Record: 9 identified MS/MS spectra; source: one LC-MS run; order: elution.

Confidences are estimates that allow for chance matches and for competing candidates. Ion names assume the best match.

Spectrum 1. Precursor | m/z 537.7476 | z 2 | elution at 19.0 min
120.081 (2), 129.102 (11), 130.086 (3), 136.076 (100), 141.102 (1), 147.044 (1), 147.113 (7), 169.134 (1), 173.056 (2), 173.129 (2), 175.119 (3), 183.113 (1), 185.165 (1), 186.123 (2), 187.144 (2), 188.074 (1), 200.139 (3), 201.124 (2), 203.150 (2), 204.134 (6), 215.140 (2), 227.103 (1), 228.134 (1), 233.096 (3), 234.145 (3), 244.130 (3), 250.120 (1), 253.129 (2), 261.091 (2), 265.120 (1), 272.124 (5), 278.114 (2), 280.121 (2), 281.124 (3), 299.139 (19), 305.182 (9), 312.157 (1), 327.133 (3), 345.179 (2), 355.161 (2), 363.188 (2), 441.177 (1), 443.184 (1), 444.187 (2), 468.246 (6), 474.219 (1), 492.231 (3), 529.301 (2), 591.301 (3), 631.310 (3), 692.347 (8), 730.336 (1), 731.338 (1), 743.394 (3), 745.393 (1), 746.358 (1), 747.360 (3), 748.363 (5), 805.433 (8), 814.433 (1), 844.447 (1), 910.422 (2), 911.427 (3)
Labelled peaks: imm(Y) 136.076; a2 299.139; y1-H2O 129.102; y3 305.182; y1 147.113; y2 204.134; y4 468.246; y1-NH3 130.086; y5 631.310; b2 327.133; int(YN) 278.114; y2-H2O 186.123; b3 441.177; int(YN-CO) 250.120; int(YT) 265.120
Hits:
* YYNYYTGK with an M+3 precursor (very high, 99%)
Chemical formula: C52H66N10O15

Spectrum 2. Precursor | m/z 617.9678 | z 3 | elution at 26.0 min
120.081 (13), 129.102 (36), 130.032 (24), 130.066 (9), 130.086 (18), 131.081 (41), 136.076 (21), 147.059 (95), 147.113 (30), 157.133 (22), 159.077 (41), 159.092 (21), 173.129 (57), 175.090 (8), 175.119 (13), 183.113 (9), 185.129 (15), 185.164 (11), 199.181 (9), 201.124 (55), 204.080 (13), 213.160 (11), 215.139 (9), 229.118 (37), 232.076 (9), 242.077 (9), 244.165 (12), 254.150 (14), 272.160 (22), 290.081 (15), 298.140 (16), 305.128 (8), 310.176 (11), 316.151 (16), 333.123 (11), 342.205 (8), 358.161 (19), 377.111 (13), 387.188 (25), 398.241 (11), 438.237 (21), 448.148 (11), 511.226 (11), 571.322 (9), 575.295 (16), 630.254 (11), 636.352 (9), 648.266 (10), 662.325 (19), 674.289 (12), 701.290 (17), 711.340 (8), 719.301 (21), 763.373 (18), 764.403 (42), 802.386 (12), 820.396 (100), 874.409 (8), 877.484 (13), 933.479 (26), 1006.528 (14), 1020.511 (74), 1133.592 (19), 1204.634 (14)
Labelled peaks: y8 820.396; y10 1020.511; int(SL-CO) 173.129; int(SL) 201.124; a2 131.081; b2 159.077; y1-H2O 129.102; y1 147.113; y9 933.479; int(DSLA) 387.188; int(LA-CO) 157.133; int(SLA) 272.160; imm(Y) 136.076; b7 719.301; y4 438.237; y11 1133.592; y6 662.325; y1-NH3 130.086; y7 763.373; b7-H2O 701.290; int(DSL-H2O) 298.140; y5 575.295; int(DSL) 316.151; int(C[Propionamide]D) 290.081; int(LA) 185.129; int(SLA-H2O) 254.150; y12 1204.634; int(C[Propionamide]DS) 377.111; int(GC[Propionamide]-CO) 204.080; y8-H2O 802.386; b3 333.123; y2 310.176; b6-H2O 630.254; b4 448.148; b6 648.266; int(SL-H2O) 183.113; int(GC[Propionamide]) 232.076; a3 305.128
Hits:
* TGC[Propionamide]DSLAISIGTSHGAYK (high, 90%)
Chemical formula: C78H126N22O28S; Precursor error: -0.9 ppm

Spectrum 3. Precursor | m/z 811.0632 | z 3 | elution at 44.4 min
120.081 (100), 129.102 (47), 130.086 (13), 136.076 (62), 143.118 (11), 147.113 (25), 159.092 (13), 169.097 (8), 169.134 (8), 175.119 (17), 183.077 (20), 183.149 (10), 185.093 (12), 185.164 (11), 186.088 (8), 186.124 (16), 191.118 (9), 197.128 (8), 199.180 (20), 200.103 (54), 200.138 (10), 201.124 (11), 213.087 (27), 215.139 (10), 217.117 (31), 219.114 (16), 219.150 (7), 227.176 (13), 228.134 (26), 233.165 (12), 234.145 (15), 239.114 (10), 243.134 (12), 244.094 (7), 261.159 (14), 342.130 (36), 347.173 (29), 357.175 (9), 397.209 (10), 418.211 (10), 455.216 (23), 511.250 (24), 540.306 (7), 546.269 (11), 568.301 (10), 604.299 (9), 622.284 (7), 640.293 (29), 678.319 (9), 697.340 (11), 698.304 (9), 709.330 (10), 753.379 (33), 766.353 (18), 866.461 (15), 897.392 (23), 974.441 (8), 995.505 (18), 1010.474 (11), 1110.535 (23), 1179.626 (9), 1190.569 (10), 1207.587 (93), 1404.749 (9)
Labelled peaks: imm(F) 120.081; y10 1207.587; imm(Y) 136.076; b2 200.103; y1-H2O 129.102; int(PDE) 342.130; y6 753.379; y2-NH3 217.117; b3 347.173; y5 640.293; int(PD) 213.087; int(IN) 228.134; y1 147.113; y4 511.250; b8 897.392; y9 1110.535; int(PDEL) 455.216; int(LL-CO) 199.180; b2-NH3 183.077; b7 766.353; y8 995.505; int(FA) 219.114; y7 866.461; y2 234.145; int(LL) 227.176; y1-NH3 130.086; int(PD-CO) 185.093; int(EL) 243.134; int(PDELLE) 697.340; b5 546.269; b9 1010.474; y10-NH3 1190.569; b4 418.211; int(IN-CO) 200.138; y3 397.209; b6 709.330; int(PDELL) 568.301; int(EL-CO) 215.139; int(FA-CO) 191.118; int(LEN) 357.175; y10^2+ 604.299; int(VP) 197.128; int(VP-CO) 169.134; int(EN) 244.094; y5-H2O 622.284
Hits:
* AQFAQYGMINVPDELLENYSK with an M+1 precursor (very high, 98%)
Chemical formula: C109H164N26O35S

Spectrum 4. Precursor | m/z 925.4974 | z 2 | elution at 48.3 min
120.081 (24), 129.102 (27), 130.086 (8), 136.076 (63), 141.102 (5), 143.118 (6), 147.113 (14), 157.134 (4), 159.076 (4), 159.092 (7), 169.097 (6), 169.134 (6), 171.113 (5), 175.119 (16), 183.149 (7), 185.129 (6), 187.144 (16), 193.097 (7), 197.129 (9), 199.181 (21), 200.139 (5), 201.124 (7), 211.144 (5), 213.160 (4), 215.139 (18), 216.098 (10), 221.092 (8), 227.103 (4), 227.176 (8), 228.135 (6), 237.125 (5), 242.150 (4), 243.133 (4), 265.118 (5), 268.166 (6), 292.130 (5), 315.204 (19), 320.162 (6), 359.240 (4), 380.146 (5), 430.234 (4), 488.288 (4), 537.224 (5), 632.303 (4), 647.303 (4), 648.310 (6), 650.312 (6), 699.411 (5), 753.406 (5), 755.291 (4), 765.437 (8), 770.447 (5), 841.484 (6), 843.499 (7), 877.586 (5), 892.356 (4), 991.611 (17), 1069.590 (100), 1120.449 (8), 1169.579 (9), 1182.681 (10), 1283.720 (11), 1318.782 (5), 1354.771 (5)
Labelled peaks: y9 1069.590; imm(Y) 136.076; int(LL-CO) 199.181; b2 215.139; y1 175.119; a2 187.144; y11 1283.720; y10 1182.681; b2-H2O 197.129; int(LL) 227.176; y7 843.499; int(IP-CO) 183.149; b6-H2O isotope 648.310; int(AI) 185.129; int(TYD) 380.146; int(TY-CO) 237.125; y12 1354.771; int(TY) 265.118; int(IP) 211.144; y4 488.288; int(AI-CO) 157.134; int(PE) 227.103; b6-H2O 647.303; int(EL) 243.133; y3 359.240
Hits:
* ITYDATIPELLEEAIR with an M+3 precursor (very high, 99%)
Chemical formula: C83H135N19O28

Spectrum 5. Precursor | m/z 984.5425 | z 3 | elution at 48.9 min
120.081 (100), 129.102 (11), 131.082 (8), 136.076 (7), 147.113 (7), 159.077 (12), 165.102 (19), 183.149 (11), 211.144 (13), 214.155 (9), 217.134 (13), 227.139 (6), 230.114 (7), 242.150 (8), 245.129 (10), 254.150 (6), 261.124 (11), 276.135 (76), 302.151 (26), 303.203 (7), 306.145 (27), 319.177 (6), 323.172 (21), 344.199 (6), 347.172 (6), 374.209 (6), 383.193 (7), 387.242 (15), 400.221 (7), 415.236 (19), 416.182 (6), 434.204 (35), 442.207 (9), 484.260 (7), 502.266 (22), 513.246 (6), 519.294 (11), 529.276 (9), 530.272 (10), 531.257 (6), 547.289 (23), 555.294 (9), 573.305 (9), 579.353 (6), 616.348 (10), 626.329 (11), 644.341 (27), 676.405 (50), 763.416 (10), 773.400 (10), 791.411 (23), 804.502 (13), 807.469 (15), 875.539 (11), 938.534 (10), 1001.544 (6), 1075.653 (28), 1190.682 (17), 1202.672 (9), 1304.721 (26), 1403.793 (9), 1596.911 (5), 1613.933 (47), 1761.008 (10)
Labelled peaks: imm(F) 120.081; int(FQ) 276.135; y6 676.405; y15 1613.933; b4 434.204; y10 1075.653; b3 306.145; b6 644.341; y12 1304.721; int(PFG) 302.151; b5 547.289; b7 791.411; int(PFGLS) 502.266; int(LPFG) 415.236; y11 1190.682; y15^2+ 807.469; int(LP) 211.144; int(PF-CO) 217.134; y7 804.502; b2 159.077; y1-H2O 129.102; y8 875.539; a5 519.294; int(PY) 261.124; b6-H2O 626.329; int(LP-CO) 183.149; a7 763.416; b7-H2O 773.400; y16 1761.008; int(PF) 245.129; a6 616.348; int(PFGLSA) 573.305; y23^2+ 1202.672; b5-H2O 529.276; y13 1403.793; int(QL-CO) 214.155; a2 131.082; int(QL) 242.150; y3 303.203; int(SAA) 230.114; y1 147.113; imm(Y) 136.076; int(AFQ) 347.172; int(VNN[Deamidated]S) 416.182; int(PYL) 374.209; y5 579.353; y15-NH3 1596.911
Hits:
* SAFQLPFGLSAAFPLVNN[Deamidated]SIAKPYLGVK with an M+1 precursor (high, 90%)
Chemical formula: C141H216N32O37

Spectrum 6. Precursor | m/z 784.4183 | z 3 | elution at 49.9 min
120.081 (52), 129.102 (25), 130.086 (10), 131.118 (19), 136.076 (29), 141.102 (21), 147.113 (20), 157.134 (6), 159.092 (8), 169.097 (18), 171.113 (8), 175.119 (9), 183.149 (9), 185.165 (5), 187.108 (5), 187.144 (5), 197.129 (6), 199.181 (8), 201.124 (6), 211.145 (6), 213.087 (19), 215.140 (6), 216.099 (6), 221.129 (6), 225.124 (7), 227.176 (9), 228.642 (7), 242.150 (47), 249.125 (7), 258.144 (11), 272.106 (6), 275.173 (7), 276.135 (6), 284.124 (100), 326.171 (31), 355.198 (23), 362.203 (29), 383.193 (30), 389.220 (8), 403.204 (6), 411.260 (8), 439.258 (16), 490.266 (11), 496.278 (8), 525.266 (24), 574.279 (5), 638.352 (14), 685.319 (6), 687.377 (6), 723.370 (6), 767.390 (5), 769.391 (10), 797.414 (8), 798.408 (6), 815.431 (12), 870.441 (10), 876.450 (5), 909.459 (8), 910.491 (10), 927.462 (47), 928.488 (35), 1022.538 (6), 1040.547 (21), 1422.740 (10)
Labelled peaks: int(PAD) 284.124; imm(F) 120.081; b2 242.150; y8 927.462; int(PDL) 326.171; int(PADV) 383.193; y3 362.203; imm(Y) 136.076; y1-H2O 129.102; y4 525.266; int(PA-CO) 141.102; y9 1040.547; y1 147.113; int(PD) 213.087; int(PA) 169.097; int(PDLL) 439.258; y5 638.352; b7 815.431; b4 490.266; y2-NH3 258.144; y1-NH3 130.086; y6 769.391; y7 870.441; y13 1422.740; int(LL) 227.176; int(LP-CO) 183.149; int(PADVI) 496.278; int(IG) 171.113; int(LL-CO) 199.181; b3 389.220; y8-H2O 909.459; b7-H2O 797.414; b2-NH3 225.124; int(FT) 249.125; y2 275.173; int(SQ) 216.099; int(IGTM) 403.204; b7-NH3 798.408; int(LP) 211.145; int(FT-CO) 221.129; b6-NH3 685.319; int(QF) 276.135; y9-H2O 1022.538
Hits:
* IQFTPDLLPADVIGTMIYSQK with an M+1 precursor (very high, 99%)
Chemical formula: C108H172N24O32S

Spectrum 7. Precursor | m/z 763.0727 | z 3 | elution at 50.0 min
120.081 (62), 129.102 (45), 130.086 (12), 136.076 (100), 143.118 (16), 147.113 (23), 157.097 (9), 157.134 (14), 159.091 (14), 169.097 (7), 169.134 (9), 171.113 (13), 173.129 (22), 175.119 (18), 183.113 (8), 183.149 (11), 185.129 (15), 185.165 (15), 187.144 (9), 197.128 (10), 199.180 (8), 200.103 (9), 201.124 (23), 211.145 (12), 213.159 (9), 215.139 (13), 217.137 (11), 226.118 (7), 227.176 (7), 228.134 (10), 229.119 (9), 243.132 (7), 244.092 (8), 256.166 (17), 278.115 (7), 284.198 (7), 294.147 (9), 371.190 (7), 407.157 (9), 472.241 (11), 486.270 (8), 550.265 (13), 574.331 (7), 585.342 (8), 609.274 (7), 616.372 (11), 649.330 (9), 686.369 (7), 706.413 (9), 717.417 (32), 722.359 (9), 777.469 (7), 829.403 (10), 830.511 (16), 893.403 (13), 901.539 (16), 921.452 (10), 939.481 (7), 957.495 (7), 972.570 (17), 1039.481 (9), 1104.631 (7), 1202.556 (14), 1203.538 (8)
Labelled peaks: imm(Y) 136.076; y1-H2O 129.102; y7 717.417; y1 147.113; int(LAA) 256.166; y10 972.570; y8 830.511; a2 143.118; y9 901.539; imm(W) 159.091; b12 1202.556; b2 171.113; y1-NH3 130.086; y6 616.372; int(IGG) 228.134; b11 1039.481; b3 284.198
Hits:
* GIIGGPN[Deamidated]AWDGYLAAITADALVK (high, 85%)
Chemical formula: C105H163N25O32; Precursor error: +2.9 ppm

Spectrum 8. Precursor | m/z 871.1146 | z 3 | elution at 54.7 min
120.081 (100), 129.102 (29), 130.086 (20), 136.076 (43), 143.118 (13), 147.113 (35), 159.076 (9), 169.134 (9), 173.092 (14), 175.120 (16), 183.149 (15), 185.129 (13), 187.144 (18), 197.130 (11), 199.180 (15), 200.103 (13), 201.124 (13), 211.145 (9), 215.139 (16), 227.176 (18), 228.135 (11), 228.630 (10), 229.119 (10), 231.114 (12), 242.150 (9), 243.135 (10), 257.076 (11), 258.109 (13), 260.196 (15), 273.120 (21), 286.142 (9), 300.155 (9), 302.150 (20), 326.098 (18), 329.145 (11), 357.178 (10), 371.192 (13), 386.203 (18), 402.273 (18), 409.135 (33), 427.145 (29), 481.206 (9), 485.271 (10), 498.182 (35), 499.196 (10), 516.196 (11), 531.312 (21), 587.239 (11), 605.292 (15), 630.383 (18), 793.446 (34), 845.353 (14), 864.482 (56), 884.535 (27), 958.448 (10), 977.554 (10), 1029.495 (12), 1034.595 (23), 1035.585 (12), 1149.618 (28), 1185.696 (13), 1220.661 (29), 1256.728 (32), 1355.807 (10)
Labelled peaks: imm(F) 120.081; y8 864.482; imm(Y) 136.076; y1 147.113; y7 793.446; y12 1220.661; y1-H2O 129.102; y11 1149.618; y10 1034.595; y5 531.312; y1-NH3 130.086; y4 402.273; int(TI-CO) 187.144; y6 630.383; int(TI) 215.139; y2 260.196; b9 845.353; a2 173.092; int(IA) 185.129; b3 258.109; int(AQ) 200.103; int(VE-CO) 201.124; int(QEI) 371.192; b11 1029.495; int(AQE) 329.145; int(TI-H2O) 197.130; int(IADG) 357.178; int(VE) 229.119; int(EI) 243.135; b10 958.448; y9 977.554; int(DGI) 286.142; int(IAD) 300.155; int(GIA) 242.150
Hits:
* EAGSTAAQEIAFTIADGIAYVEAAIK with an M+1 precursor (very high, 99%)
Chemical formula: C116H184N28O40

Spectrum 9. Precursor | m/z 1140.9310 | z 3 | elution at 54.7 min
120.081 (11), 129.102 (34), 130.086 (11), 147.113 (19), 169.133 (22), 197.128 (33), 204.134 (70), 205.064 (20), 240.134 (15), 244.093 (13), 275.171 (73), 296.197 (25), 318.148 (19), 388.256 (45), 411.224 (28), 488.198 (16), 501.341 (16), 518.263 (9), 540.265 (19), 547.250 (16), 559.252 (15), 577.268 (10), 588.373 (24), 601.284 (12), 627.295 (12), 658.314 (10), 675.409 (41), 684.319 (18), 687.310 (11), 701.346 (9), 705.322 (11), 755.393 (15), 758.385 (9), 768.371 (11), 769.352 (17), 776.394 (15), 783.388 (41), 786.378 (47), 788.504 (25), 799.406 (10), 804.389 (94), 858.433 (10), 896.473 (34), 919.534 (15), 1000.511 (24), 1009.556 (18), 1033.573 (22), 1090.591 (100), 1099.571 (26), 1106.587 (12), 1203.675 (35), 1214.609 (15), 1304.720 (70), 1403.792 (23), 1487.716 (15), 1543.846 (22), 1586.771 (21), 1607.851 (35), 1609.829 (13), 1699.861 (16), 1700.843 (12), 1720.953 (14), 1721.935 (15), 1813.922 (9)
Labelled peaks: y11 1090.591; b7 804.389; y3 275.171; y2 204.134; y13 1304.720; b7-H2O 786.378; y4 388.256; y7 675.409; y16 1607.851; y12 1203.675; y1-H2O 129.102; int(VP) 197.128; int(PVVD) 411.224; b10 1099.571; int(VPV) 296.197; y6 588.373; b9 1000.511; y14 1403.792; y16-CH4SO 1543.846; y10 1033.573; int(VP-CO) 169.133; b15 1586.771; int(GM[Oxidation]) 205.064; int(PVVDE) 540.265; y1 147.113; int(LGM[Oxidation]) 318.148; b16 1699.861; y5 501.341; b5-H2O 559.252; a7 776.394; b11 1214.609; y9 919.534; b2-H2O 240.134; b14 1487.716; y17 1720.953; int(DQ) 244.093; int(PVVDES) 627.295; b6-H2O 687.310; y1-NH3 130.086; b6 705.322; imm(F) 120.081; b5 577.268
Hits:
* EKGFDQVPVVDESGVILGM[Oxidation]VTLGNMLSSLLAGK with an M+1 precursor (very high, 99%)
Chemical formula: C150H251N37O49S2; Source protein: Cystathionine beta-synthase (CBS, A0A8V0Y6C9)

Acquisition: Cleavage enzyme: trypsin. Setup: Q Exactive HF, HCD.